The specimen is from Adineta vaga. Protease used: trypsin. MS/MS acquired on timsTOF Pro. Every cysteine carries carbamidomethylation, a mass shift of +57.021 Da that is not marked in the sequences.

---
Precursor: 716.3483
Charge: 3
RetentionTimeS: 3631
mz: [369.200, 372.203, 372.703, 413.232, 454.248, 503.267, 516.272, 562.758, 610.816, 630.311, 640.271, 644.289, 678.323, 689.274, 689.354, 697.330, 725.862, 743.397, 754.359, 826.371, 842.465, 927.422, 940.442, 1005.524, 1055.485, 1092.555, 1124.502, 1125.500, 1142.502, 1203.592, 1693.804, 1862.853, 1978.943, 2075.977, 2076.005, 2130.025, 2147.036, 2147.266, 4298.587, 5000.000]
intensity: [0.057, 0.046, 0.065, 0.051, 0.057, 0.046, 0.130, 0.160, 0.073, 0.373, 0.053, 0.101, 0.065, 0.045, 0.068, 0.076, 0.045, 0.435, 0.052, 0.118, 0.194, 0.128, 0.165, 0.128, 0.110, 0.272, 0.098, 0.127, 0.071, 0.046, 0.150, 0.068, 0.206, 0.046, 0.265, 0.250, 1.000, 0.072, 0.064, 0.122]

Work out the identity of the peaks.
ion	m/z
y3 +HGR	369.20
y4 +F	516.27
y5 +N	630.31
y6 +L	743.40
y6(2+)	372.20
y7 +V	842.47
y8 +Y	1005.52
y8(2+)	503.27
y9 +S	1092.56
y10(2+) +Q	610.82
y12(2+) +ET	725.86
y14 +NE	1693.80
y15(2+) +W	940.44
y16 +V	1978.94
y17 +P	2076.01
b4	454.25
b6 +NE	697.33
b7 +E	826.37
b8 +T	927.42
b9 +Q	1055.49
b10 +S	1142.50
y10-NH3	1203.59
y15-NH3	1862.85
b10-H2O	1124.50
b10-NH3	1125.50
precursor	2147.04

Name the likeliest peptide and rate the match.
{"APVWNEETQSYVLNFHGR": "99%"}

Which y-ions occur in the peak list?
y3, y4, y5, y6, y7, y8, y9, y10, y12, y14, y15, y16 and y17.